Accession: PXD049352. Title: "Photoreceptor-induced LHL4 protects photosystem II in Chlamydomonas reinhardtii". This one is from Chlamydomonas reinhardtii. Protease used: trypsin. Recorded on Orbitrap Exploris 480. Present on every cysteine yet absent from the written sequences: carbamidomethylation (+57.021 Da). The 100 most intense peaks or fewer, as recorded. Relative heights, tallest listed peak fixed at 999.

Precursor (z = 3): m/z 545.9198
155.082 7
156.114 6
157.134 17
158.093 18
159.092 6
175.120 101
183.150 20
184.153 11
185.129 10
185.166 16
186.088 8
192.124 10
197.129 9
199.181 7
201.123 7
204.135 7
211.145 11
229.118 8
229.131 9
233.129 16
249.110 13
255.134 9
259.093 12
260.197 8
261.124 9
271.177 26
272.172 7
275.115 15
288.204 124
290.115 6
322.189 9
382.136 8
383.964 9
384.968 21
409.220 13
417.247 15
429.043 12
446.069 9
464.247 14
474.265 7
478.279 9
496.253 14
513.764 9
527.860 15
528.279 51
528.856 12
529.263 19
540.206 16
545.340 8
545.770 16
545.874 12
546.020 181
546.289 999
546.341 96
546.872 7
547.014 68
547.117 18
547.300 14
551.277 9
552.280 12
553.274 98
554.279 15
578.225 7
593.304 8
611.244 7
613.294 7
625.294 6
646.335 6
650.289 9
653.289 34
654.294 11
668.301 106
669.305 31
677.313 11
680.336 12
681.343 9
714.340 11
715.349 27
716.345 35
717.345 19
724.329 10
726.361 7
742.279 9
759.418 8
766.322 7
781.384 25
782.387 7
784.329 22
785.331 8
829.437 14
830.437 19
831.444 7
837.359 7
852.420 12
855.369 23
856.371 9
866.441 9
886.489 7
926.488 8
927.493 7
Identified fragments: y6 668.30; y1 175.12; y5 553.27; b6 653.29; y6 iso1 669.31; y7 781.38; b8 855.37; b7 784.33; y1-NH3 158.09; b5 540.21; y5 iso1 554.28; y4 496.25; y3 409.22; y8 852.42; b6 iso1 654.29; b8 iso1 856.37; y2-NH3 229.13; y6-H2O 650.29; int. HDE 382.14; b7 iso1 785.33; b7-H2O 766.32; b8-H2O 837.36; y7 iso1 782.39; y11^2+ 613.29; a6 625.29
Candidates:
#1 GTHDELMALDGSYAR | high, 99%
Modifications: none | Molecular formula: C68H106N20O25S | Theoretical neutral mass: 1634.7359 Da | Precursor mass error: +1.0 ppm | Bonds covered: 10 of 14 | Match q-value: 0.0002